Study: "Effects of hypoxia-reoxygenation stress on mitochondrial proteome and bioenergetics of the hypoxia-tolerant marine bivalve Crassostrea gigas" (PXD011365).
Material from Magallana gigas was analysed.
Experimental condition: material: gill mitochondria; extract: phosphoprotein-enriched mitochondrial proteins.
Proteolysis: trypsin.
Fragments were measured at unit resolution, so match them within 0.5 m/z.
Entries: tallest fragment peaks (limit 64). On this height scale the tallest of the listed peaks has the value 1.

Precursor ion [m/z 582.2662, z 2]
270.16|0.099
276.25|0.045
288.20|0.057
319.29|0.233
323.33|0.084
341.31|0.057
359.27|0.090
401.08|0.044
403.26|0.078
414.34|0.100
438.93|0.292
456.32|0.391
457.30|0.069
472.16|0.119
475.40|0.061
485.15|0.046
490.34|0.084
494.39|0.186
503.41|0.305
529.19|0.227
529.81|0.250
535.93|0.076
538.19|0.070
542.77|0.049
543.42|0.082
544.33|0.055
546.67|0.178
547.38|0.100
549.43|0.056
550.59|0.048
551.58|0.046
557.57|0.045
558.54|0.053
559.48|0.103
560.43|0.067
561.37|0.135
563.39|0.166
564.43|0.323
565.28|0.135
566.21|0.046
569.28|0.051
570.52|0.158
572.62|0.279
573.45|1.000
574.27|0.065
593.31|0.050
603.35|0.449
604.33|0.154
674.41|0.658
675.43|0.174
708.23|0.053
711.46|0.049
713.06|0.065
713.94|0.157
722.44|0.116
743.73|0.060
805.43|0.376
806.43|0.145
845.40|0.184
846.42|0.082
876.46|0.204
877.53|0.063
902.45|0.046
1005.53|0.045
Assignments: y3 319.29, y4 456.32, y5 603.35, y6 674.41, y7 805.43, y7++ 403.26, y8 876.46, y8++ 438.93, y9 1005.53, y9++ 503.41, b3 288.20, b4 359.27, b5 490.34, b6 561.37, b7 708.23, b8 845.40, b9 902.45, y9-H2O++ 494.39, b3-H2O 270.16, b4-H2O 341.31, b5-H2O 472.16, p-H2O++ 573.45, y4 iso1 457.30, y5 iso1 604.33, y6 iso1 675.43, y7 iso1 806.43, b8 iso1 846.42, y8 iso1 877.53
Rank 1: ASEAMAFHGSR, 0.99
Chemical formula: C48H74N16O16S; Calculated monoisotopic mass: 1162.5189 Da; Precursor error: -0.9 ppm; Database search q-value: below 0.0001; Neutral mass: 1162.518 Da